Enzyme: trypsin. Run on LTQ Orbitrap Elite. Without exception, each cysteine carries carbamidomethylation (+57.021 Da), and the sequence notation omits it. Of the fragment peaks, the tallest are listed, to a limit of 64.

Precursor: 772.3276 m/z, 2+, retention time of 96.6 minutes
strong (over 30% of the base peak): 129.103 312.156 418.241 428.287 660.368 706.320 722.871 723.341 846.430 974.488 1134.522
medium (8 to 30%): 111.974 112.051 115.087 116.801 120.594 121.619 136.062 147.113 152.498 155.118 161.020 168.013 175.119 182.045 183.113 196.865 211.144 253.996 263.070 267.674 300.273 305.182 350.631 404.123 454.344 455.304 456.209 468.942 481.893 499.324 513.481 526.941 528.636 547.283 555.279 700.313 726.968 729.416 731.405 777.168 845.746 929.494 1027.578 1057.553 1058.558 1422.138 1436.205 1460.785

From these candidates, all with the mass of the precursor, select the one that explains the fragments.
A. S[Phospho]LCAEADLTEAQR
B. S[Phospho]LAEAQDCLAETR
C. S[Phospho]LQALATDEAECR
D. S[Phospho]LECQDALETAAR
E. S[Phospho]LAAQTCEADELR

Option D: S[Phospho]LECQDALETAAR.

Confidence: 0.99
Annotated peaks: y10 1134.52 | y8 846.43 | b3-H3PO4 312.16 | y6 660.37 | precursor-H3PO4++ 723.34 | y9 974.49 | y4 418.24 | y5 547.28 | y7 731.41 | int. CQD 404.12 | b2-H3PO4 183.11 | y1 175.12